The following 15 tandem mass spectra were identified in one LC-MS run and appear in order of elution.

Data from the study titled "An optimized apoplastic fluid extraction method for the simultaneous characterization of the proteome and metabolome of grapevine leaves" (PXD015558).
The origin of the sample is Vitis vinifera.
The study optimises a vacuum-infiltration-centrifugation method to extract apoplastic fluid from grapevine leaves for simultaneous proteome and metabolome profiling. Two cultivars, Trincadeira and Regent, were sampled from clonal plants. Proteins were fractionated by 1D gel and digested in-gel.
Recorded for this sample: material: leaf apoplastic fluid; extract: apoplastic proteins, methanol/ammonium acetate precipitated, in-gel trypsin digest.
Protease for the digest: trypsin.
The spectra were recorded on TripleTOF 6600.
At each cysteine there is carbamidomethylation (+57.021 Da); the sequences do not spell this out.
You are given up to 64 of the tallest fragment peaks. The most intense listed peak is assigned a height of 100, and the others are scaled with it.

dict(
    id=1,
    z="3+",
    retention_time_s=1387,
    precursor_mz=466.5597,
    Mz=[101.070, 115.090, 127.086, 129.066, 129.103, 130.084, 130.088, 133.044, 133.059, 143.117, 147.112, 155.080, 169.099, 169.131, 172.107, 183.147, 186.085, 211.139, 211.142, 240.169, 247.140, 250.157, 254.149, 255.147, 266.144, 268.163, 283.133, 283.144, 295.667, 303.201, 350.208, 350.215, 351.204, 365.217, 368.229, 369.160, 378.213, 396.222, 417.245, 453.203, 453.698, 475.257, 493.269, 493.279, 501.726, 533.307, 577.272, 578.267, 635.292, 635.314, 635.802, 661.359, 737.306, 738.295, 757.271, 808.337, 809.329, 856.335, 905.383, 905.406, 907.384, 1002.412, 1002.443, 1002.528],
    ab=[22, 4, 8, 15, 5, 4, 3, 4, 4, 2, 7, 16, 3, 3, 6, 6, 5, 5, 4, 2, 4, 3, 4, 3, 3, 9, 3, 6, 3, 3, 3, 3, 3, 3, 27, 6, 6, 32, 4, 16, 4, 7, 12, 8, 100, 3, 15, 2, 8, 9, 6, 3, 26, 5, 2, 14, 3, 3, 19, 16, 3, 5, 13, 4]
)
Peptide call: GAGPLPPACCNGVK - confident, 99%
Identified fragments: y(9) 2+ at 501.726, b(5) at 396.222, a(5) at 368.229, y(6) at 737.306, a(2) at 101.070, y(8) at 905.406, y(8) 2+ at 453.203, int. GP at 155.080, b(2) at 129.066, y(5) at 577.272, y(7) at 808.337, y(9) at 1002.443, int. GPL at 268.163, y(12) 2+ at 635.314, int. GP-CO at 127.086, b(6) at 493.279, b(6)-H2O at 475.257, y(1) at 147.112, int. PL-CO at 183.147, b(4) at 283.144, y(6) 2+ at 369.160, b(5)-H2O at 378.213, y(1)-H2O at 129.103, b(3) at 186.085, C(cam) immonium at 133.044, int. PL at 211.142, y(8) 2+ isotope at 453.698, y(4) at 417.245, y(3) at 303.201, y(7) isotope at 809.329, y(1)-NH3 at 130.088, b(8) at 661.359, int. GPLP at 365.217, int. PA at 169.099, int. PPA at 266.144, a(4) at 255.147, y(5) isotope at 578.267

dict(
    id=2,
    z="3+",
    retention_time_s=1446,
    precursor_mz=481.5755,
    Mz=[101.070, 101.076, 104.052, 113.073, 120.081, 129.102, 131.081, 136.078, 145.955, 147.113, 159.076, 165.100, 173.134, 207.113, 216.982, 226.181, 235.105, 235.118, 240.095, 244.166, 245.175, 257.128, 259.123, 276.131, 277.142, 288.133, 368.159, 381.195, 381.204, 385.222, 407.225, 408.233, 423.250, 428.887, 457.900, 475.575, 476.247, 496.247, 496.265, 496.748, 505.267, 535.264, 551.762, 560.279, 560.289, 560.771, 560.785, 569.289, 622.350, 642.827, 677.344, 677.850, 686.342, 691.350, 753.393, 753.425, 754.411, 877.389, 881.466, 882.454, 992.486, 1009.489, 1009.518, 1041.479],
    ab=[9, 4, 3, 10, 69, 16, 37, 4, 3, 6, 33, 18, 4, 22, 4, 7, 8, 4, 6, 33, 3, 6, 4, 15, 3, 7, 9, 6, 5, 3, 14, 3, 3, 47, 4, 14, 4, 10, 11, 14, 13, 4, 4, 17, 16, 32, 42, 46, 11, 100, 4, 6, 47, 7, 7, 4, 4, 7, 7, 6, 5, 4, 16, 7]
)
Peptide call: ASFQQQMSKYPK - confident, 99%
Identified fragments: y(10) 2+ at 642.827, F immonium at 120.081, y(11) 2+ at 686.342, y(10) 3+ at 428.887, y(9) 2+ at 569.289, a(2) at 131.081, b(2) at 159.076, y(2) at 244.166, y(9)-NH3 2+ at 560.771, int. SF-CO at 207.113, y(8) at 1009.518, y(1)-H2O at 129.102, y(9)-H2O 2+ at 560.289, int. FQ at 276.131, y(3) at 407.225, y(8)-NH3 2+ at 496.748, prec-H2O 3+ at 475.575, y(8) 2+ at 505.267, y(5) at 622.350, y(8)-H2O 2+ at 496.247, Q immonium at 101.070, int. SF at 235.105, y(6) at 753.393, y(7) at 881.466, b(3)-H2O at 288.133, y(1) at 147.113, int. QQ at 257.128, y(7) isotope at 882.454, y(11)-H2O 2+ isotope at 677.850, y(8)-NH3 at 992.486, Y immonium at 136.078, y(11) 3+ at 457.900, int. SKYP at 476.247, y(11)-H2O 2+ at 677.344, M immonium at 104.052, y(3) isotope at 408.233

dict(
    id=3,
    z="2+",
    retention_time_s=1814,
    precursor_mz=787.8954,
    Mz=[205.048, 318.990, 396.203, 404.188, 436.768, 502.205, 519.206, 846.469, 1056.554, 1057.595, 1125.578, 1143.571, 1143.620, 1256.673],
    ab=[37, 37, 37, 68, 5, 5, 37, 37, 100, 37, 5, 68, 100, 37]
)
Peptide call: M(ox)GNISPLTGTNGQIR - probable, 90%
Identified fragments: y(10) at 1056.554, y(11) at 1143.620, b(5) at 519.206, y(8) at 846.469, y(12) at 1256.673, b(5)-NH3 at 502.205, y(11)-H2O at 1125.578

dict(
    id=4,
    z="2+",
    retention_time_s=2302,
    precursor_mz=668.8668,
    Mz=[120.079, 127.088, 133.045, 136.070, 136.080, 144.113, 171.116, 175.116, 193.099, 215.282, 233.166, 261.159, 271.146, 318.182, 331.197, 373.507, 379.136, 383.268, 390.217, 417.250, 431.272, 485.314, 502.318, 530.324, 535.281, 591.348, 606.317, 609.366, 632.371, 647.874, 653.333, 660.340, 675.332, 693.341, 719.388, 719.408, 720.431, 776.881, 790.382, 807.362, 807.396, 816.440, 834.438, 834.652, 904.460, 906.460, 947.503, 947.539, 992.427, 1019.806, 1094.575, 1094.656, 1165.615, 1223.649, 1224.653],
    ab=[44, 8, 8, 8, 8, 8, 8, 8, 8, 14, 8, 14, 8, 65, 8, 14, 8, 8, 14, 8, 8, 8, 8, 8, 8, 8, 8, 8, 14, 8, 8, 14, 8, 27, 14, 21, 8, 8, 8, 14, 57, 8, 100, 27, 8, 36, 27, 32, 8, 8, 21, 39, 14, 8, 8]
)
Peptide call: IGFLVNSASSVSR - confident, 99%
Identified fragments: b(3) at 318.182, y(8) at 807.396, F immonium at 120.079, y(9) at 906.460, y(7) at 693.341, prec-NH3 2+ at 660.340, b(2) at 171.116, y(1) at 175.116, int. GFLV at 417.250, b(4) at 431.272, b(5) at 530.324, y(5) at 535.281, y(6) at 606.317, y(7)-H2O at 675.332, y(8)-NH3 at 790.382, y(12) at 1223.649, y(12) isotope at 1224.653

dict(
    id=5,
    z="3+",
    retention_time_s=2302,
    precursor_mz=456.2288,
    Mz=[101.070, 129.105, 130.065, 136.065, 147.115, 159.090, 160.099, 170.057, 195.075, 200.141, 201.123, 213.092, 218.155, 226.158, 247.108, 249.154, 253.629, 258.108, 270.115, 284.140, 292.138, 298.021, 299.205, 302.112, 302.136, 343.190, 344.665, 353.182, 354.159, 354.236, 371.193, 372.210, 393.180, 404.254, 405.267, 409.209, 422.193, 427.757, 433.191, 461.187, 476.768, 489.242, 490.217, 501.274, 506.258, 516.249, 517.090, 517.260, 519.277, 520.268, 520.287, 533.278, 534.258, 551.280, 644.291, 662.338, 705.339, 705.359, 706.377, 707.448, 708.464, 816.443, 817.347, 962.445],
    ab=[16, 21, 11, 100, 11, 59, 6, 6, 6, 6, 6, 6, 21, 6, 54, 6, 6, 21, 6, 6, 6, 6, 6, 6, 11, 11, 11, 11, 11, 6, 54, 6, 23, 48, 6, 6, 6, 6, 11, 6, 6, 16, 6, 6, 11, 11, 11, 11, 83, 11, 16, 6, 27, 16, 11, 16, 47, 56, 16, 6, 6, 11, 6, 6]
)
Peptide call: QELYQWDSVAK - confident, 99%
Identified fragments: y(5) at 519.277, W immonium at 159.090, y(6) at 705.359, b(3) at 371.193, y(4) at 404.254, b(4) at 534.258, y(1)-H2O at 129.105, y(2) at 218.155, b(2) at 258.108, a(1) at 101.070, y(5) isotope at 520.287, y(1) at 147.115, int. DSV at 302.136, a(3) at 343.190, y(6)-NH3 2+ at 344.665, y(6) 2+ at 353.182, b(3)-NH3 at 354.159, a(4) at 506.258, b(4)-H2O at 516.249, b(5)-H2O at 644.291, y(2)-H2O at 200.141, y(2)-NH3 at 201.123, y(3)-H2O at 299.205, int. WD at 302.112, y(8)-NH3 2+ at 490.217, y(5)-H2O at 501.274

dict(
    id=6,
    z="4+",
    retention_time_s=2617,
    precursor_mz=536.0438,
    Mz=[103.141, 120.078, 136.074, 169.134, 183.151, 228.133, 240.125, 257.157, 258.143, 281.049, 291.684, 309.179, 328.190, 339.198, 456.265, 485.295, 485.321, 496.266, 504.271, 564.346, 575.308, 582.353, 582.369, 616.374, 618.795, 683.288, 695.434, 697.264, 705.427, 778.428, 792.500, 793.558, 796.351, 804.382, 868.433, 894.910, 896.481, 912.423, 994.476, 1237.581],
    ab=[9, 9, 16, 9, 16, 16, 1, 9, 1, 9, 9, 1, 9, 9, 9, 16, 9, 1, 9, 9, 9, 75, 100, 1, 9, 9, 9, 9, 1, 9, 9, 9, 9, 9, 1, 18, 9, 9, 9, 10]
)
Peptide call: VLGHDNCVVNAGLPLPPLQK - probable, 90%
Identified fragments: y(5) at 582.369, y(2)-H2O at 257.157, y(5) 2+ at 291.684, int. PLQ at 339.198, y(4) at 485.321, b(5)-H2O at 504.271, b(12) 2+ at 618.795, y(6) at 695.434, y(7) at 792.500, b(7) at 796.351, b(9) at 994.476, y(2)-NH3 at 258.143, b(17)-H2O 2+ at 868.433

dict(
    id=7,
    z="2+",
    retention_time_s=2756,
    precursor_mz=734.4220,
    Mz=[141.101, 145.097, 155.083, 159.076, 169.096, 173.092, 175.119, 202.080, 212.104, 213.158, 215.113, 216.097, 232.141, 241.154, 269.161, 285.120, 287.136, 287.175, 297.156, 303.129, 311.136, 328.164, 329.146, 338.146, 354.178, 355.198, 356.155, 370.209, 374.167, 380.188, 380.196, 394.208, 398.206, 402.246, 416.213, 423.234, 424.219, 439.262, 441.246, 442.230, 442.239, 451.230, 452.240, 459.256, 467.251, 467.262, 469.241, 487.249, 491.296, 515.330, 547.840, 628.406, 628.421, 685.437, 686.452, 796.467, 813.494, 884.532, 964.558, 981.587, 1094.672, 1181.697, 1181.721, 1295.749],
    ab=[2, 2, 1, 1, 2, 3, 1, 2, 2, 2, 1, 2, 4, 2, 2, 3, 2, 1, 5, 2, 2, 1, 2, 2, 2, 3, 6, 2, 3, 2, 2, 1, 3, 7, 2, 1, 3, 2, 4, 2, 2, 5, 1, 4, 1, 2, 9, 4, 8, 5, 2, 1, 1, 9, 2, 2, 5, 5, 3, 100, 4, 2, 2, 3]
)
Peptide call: ATGGSLPAQGLLGLGR - confident, 99%
Identified fragments: y(10) at 981.587, y(7) at 685.437, b(6)-H2O at 469.241, y(10) 2+ at 491.296, y(4) at 402.246, b(5)-H2O at 356.155, y(8) at 813.494, y(9) at 884.532, y(5) at 515.330, int. PAQ at 297.156, a(6) at 459.256, y(11) at 1094.672, y(2) at 232.141, b(6) at 487.249, b(5) at 374.167, b(2) at 173.092, int. GSLP at 355.198, y(10)-NH3 at 964.558, y(14) at 1295.749, a(2) at 145.097, int. GGS at 202.080, int. TGG at 216.097, b(4) at 287.136, y(12) at 1181.697, int. PA at 169.096, y(11) 2+ at 547.840, y(8)-NH3 at 796.467, int. AQGL at 370.209, int. PAQGL at 467.262, int. PAQG at 354.178, b(3)-H2O at 212.104, int. TGGS at 303.129, int. PA-CO at 141.101, y(7) isotope at 686.452, y(1) at 175.119, int. TG at 159.076, y(6) at 628.421, b(2)-H2O at 155.083, y(2)-NH3 at 215.113

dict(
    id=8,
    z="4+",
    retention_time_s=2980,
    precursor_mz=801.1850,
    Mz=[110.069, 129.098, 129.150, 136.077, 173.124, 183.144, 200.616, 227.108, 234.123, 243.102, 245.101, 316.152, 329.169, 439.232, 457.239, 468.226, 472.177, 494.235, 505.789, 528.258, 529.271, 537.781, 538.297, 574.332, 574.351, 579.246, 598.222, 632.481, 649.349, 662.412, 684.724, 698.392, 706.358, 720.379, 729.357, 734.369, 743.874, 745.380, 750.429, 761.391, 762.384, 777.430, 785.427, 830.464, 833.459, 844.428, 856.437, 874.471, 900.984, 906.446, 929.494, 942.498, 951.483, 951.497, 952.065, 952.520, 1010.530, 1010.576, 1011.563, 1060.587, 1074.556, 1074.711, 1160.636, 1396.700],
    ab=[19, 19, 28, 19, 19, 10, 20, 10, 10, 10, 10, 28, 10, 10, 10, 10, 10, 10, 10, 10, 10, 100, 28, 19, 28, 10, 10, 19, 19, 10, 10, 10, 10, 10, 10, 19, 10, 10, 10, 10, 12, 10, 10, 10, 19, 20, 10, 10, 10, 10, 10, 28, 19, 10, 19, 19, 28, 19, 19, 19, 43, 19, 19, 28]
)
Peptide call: SLDAPLHVINVHVYQNTILPM(ox)QQGGLISK - probable, 90%
Identified fragments: y(10) 2+ at 537.781, y(10) at 1074.556, b(3) at 316.152, y(6) at 574.351, b(17)-H2O 2+ at 942.498, H immonium at 110.069, Y immonium at 136.077, a(2) at 173.124, b(7) at 734.369, b(8) at 833.459, b(26) 3+ at 952.520, y(10)-CH4SO at 1010.576, y(10)-CH4SO isotope at 1011.563, b(10) at 1060.587, int. QNTI at 457.239, y(10)-CH4SO 2+ at 505.789, int. HVYQ at 528.258, y(10)-NH3 2+ at 529.271, b(13) 2+ at 698.392, y(8) at 830.464, b(16) 2+ at 900.984, b(17) 2+ at 951.497

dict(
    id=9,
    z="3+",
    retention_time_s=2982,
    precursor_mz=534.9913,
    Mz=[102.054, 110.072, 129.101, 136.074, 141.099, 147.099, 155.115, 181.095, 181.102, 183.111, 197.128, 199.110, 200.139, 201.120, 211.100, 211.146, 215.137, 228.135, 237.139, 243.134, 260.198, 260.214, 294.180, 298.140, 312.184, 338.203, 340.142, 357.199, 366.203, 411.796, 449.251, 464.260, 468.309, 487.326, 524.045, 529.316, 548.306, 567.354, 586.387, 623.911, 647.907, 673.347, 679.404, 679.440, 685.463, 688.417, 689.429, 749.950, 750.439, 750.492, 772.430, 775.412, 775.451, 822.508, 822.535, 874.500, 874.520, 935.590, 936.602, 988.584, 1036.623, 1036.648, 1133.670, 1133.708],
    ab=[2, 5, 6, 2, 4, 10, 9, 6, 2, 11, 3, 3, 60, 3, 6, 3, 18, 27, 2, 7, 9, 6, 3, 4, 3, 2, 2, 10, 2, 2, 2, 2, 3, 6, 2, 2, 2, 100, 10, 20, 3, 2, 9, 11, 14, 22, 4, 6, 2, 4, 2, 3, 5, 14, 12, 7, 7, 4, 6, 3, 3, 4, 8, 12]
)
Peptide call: NLEIPTIHVVGAVLK - confident, 99%
Identified fragments: y(11) 2+ at 567.354, a(2) at 200.139, b(2) at 228.135, y(13) 2+ at 688.417, y(12) 2+ at 623.911, int. TI at 215.137, y(7) at 685.463, y(8) at 822.508, y(11) at 1133.708, y(6) at 586.387, y(2) at 260.198, y(13)-H2O 2+ at 679.404, int. LE at 243.134, y(1)-H2O at 129.101, y(5) at 487.326, int. PT-H2O at 181.095, H immonium at 110.072, y(9) at 935.590, y(10) at 1036.648, int. TI-H2O at 197.128, int. PT at 199.110, int. IP at 211.146, y(9) 2+ at 468.309, E immonium at 102.054, int. HV at 237.139, b(3)-NH3 at 340.142, int. PTIH at 449.251, prec-NH3 3+ at 529.316

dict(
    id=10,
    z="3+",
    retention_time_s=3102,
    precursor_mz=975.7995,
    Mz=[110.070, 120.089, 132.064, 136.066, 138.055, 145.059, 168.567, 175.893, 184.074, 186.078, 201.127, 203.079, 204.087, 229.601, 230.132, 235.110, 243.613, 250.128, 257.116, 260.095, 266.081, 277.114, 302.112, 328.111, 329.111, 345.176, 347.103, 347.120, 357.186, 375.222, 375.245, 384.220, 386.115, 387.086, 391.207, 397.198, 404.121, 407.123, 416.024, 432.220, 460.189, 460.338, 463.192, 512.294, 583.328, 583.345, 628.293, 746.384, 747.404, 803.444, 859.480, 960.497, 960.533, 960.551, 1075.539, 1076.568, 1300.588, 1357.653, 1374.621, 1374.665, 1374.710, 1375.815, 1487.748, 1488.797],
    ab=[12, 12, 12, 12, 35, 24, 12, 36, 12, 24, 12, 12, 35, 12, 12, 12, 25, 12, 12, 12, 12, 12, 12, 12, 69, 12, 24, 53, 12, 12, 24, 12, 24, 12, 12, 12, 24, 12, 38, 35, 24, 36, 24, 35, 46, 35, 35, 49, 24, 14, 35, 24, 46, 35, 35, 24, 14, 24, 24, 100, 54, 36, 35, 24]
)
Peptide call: SGSDLSVIENCEFLGNQDTLYAHSLR - probable, 90%
Identified fragments: y(12) at 1374.665, b(4)-H2O at 329.111, b(4) at 347.120, y(6) at 746.384, y(5) at 583.328, y(8) at 960.533, int. FLGN at 432.220, y(4) at 512.294, b(7)-H2O at 628.293, y(7) at 859.480, y(9) at 1075.539, y(13) at 1487.748, b(2) at 145.059, y(3) at 375.245, int. ENC-H2O at 386.115, int. ENC at 404.121, b(5) at 460.189, y(12)-NH3 at 1357.653, y(11)-NH3 at 1300.588, H immonium at 110.070, int. YA at 235.110, int. EF at 277.114

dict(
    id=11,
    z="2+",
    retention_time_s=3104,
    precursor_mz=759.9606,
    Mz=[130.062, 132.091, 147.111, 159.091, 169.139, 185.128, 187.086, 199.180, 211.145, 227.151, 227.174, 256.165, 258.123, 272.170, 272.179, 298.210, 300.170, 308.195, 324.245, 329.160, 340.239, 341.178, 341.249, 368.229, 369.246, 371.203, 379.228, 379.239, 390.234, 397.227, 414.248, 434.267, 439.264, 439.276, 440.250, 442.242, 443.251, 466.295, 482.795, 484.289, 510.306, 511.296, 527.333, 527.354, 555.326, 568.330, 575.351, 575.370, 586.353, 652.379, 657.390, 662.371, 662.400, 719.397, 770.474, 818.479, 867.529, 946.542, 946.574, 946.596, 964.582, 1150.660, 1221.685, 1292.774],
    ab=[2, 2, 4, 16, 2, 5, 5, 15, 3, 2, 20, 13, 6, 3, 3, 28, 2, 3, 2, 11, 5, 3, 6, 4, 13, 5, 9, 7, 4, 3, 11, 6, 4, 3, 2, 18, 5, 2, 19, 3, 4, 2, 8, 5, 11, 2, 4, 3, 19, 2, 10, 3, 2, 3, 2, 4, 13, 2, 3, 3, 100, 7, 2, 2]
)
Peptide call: ILAAWPPIAPVSGVK - confident, 99%
Identified fragments: y(10) at 964.582, b(3) at 298.210, b(2) at 227.174, y(6) at 586.353, y(10) 2+ at 482.795, int. LAAW at 442.242, W immonium at 159.091, a(2) at 199.180, b(4) at 369.246, int. LAA at 256.165, y(9) at 867.529, b(5) at 555.326, int. AAW at 329.160, y(7) at 657.390, int. PPIA at 379.228, a(5) at 527.333, y(11) at 1150.660, a(4) at 341.249, y(9) 2+ at 434.267, int. AW at 258.123, int. LAAW isotope at 443.251, int. LA at 185.128, y(4) at 390.234, y(1) at 147.111, int. PPIAPV at 575.351, y(10)-H2O at 946.574, int. PI at 211.145, int. PPI at 308.195, int. PVSG at 341.178, int. PVSGV at 440.250, y(8) at 770.474, y(12) at 1221.685, b(6) at 652.379

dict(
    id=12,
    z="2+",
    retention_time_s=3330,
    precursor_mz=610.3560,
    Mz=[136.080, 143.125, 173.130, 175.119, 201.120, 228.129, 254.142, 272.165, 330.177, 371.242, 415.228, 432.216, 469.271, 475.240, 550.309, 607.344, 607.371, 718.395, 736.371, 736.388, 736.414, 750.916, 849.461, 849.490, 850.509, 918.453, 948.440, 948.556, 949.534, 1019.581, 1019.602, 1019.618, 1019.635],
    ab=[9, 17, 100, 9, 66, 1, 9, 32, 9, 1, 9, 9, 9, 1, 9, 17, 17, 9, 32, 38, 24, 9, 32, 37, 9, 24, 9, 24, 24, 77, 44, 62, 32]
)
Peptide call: TVAVIEFLTAR - confident, 99%
Identified fragments: a(2) at 173.130, y(9) at 1019.581, b(2) at 201.120, y(6) at 736.388, y(7) at 849.490, b(3) at 272.165, y(8) at 948.556, y(5) at 607.344, y(1) at 175.119, b(3)-H2O at 254.142, y(3)-NH3 at 330.177, y(6)-H2O at 718.395, b(4) at 371.242

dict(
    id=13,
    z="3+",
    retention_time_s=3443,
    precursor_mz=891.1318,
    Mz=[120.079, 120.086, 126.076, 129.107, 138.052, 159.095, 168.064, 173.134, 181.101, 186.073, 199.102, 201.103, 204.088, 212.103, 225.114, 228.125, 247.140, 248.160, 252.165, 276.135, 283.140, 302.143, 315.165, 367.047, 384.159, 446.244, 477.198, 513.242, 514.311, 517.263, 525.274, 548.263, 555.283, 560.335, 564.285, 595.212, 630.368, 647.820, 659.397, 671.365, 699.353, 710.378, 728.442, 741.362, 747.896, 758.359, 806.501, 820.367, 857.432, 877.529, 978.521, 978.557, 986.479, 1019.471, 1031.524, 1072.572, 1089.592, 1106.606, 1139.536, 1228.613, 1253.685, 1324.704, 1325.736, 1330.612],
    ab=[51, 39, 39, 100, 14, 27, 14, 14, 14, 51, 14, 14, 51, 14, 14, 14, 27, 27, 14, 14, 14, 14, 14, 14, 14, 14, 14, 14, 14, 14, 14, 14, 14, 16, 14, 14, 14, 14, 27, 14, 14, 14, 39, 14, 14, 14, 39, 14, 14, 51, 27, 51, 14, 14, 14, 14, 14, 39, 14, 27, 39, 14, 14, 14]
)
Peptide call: SKPTVNTWASSSTAFQTAFVQAITK - probable, 90%
Identified fragments: F immonium at 120.079, y(8) at 877.529, y(9) at 978.557, y(7) at 806.501, y(10) at 1106.606, y(11) at 1253.685, y(2) at 248.160, y(6) at 659.397, y(23) 2+ at 1228.613, y(5) at 560.335, b(2)-NH3 at 199.102, int. TVN at 315.165, int. AFVQ at 446.244, b(7)-H2O at 710.378, y(14)-H2O 2+ at 747.896, b(10) at 1072.572, y(10)-NH3 at 1089.592, y(12) at 1324.704, b(13)-NH3 at 1330.612

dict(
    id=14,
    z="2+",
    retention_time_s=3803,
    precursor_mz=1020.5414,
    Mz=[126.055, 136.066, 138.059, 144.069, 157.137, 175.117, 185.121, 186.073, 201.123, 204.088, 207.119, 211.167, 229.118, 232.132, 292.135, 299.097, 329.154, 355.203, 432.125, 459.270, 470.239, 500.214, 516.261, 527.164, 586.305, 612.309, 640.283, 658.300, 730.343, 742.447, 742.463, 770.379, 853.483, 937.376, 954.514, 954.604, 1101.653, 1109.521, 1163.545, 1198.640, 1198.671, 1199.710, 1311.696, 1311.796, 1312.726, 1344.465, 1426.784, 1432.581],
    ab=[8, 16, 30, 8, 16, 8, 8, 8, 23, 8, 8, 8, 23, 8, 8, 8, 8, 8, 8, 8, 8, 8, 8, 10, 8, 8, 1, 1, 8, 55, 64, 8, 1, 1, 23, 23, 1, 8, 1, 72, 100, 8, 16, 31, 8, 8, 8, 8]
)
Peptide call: AILDGGSDLPFPDGLLINGR - probable, 90%
Identified fragments: y(11) at 1198.671, y(7) at 742.463, y(9) at 954.514, a(2) at 157.137, y(12) at 1311.696, y(1) at 175.117, y(2) at 232.132, y(3)-NH3 at 329.154, y(4) at 459.270, y(13) at 1426.784

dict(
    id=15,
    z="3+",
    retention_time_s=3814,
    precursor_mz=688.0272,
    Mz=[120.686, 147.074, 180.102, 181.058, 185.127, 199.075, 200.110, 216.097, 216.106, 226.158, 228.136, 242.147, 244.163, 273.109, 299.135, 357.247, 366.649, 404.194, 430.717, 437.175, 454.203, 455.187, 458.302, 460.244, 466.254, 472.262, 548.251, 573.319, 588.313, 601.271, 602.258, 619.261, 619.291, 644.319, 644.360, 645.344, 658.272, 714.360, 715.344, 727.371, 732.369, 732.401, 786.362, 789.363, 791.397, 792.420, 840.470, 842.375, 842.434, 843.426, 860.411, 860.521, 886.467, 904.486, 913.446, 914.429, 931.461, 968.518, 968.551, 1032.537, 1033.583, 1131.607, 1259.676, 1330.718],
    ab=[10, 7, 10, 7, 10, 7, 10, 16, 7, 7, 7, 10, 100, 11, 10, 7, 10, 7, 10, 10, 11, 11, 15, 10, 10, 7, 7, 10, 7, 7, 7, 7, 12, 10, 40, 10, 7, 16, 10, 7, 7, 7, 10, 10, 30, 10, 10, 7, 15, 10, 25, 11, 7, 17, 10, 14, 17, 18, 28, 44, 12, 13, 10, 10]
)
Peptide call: TNGAGAFLAGAVGALM(ox)ADTLPK - confident, 99%
Identified fragments: y(2) at 244.163, y(10) at 1032.537, y(6) at 644.360, y(7) at 791.397, y(10)-CH4SO at 968.551, b(10) at 860.411, b(11) at 931.461, y(8) at 904.486, b(2) at 216.097, b(8)-H2O at 714.360, y(4) at 458.302, b(10)-H2O at 842.434, b(11)-NH3 at 914.429, y(11) at 1131.607, b(7) at 619.291, b(6)-NH3 at 455.187, b(3) at 273.109, b(6)-H2O at 454.203, y(14) at 1330.718, int. LA at 185.127, int. LAG at 242.147, y(5) at 573.319, b(8)-NH3 at 715.344, b(9)-NH3 at 786.362, y(8)-CH4SO at 840.470, b(10)-NH3 at 843.426, b(11)-H2O at 913.446, y(13) at 1259.676, b(2)-NH3 at 199.075, y(2)-H2O at 226.158, int. GAV at 228.136, y(3) at 357.247, b(7)-H2O at 601.271, b(7)-NH3 at 602.258, b(8) at 732.369, y(8)-H2O at 886.467